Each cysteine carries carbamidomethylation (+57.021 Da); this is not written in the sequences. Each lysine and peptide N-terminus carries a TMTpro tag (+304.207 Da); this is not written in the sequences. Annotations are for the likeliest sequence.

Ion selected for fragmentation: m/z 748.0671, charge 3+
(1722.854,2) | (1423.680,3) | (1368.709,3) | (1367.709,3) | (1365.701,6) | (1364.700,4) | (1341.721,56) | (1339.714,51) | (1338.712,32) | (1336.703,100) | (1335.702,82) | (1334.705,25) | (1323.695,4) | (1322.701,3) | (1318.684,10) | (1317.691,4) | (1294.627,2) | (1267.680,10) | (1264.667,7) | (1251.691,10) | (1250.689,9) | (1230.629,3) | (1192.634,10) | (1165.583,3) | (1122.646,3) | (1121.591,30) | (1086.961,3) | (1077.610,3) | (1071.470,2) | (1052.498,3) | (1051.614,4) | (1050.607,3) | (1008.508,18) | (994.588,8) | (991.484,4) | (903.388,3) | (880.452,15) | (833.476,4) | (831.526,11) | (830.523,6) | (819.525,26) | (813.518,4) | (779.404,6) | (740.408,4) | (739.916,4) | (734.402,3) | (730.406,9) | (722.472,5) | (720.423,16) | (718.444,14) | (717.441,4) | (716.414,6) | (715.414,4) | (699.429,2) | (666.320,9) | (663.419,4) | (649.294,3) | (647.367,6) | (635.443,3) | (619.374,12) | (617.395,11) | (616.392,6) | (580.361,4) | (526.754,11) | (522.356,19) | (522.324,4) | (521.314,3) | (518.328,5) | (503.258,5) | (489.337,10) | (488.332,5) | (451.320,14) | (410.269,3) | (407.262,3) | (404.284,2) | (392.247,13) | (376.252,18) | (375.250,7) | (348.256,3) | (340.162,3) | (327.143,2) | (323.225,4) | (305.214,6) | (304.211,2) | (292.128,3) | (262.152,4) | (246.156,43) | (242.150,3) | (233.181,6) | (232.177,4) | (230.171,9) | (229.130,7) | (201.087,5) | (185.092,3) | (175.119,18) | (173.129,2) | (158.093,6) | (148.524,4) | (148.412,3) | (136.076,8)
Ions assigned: prec(2+) = 1121.591, y5 = 819.525, y2 = 522.356, y1 = 451.320, b1 = 392.247, a4 = 619.374, tag ion = 305.214, b4 = 647.367, a3 = 518.328, y4 = 722.472, b10-CH4SO = 1230.629, y3 = 635.443, b5 = 734.402, b11 = 1423.680, b8 = 1052.498, y7 = 1077.610, b9 = 1165.583, y5(2+) = 410.269, b10 = 1294.627
Proposed peptide: SPGTSM[+15.9949]NGLEEPSIAK
P(correct): 90%
Runners-up: n/a
PTMs: oxidation on M6
Mass error: -0.6 ppm
Cleavages seen: 11 of 15
Protein match: [F-actin]-monooxygenase MICAL3 (Mical3, Q8CJ19)
Position in protein: 867-882
Measured neutral mass: 2241.179 Da

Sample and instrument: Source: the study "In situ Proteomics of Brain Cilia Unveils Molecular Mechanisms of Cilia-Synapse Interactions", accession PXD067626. The biological material was derived from Mus musculus. Experimental condition: extract: streptavidin-enriched biotinylated proteins; fraction: fraction 5. The digesting enzyme was trypsin. The technique used to fragment the peptides was HCD.